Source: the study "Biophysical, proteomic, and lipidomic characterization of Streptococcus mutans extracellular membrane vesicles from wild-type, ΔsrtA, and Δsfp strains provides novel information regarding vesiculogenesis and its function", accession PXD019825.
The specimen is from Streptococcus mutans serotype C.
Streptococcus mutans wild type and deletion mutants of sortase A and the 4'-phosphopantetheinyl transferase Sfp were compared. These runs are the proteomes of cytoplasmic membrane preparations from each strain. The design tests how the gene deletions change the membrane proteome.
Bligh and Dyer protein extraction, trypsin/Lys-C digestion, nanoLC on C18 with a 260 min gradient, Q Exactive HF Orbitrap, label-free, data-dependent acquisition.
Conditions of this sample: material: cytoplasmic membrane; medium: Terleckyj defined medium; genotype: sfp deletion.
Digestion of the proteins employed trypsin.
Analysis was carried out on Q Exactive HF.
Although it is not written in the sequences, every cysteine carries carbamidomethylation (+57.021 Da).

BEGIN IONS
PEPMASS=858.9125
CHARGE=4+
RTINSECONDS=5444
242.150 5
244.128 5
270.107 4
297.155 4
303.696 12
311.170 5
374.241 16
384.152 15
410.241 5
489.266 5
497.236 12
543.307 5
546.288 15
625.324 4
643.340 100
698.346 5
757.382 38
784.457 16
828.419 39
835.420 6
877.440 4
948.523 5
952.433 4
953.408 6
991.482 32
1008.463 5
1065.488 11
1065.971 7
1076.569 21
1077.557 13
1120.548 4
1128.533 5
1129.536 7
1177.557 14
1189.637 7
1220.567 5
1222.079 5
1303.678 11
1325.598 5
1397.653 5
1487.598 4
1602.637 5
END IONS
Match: AGISVDKLYELNPEHMTHGYWYANPGDNIK
Reliability: firm, 99%
Modifications: none | Error: -1.0 ppm | Bonds covered: 16 of 29 | Measured neutral mass: 3431.621 Da
Matched peaks: 643.340 = y(6), 828.419 = y(8), 757.382 = y(7), 991.482 = y(9), 1076.569 = b(10), 374.241 = y(3), 784.457 = b(8), 384.152 = internal-NPGD, 546.288 = y(5), 1177.557 = y(10), 497.236 = internal-PGDNI, 1303.678 = b(12), 1065.488 = y(18)²⁺, 1189.637 = b(11), 1397.653 = y(12), 698.346 = b(19)³⁺, 1128.533 = b(20)²⁺, 489.266 = y(4), 410.241 = b(5)-H2O, 244.128 = internal-DK, 311.170 = b(4)-H2O, 242.150 = b(3), 952.433 = y(16)²⁺, 625.324 = y(6)-H2O, 270.107 = internal-PGD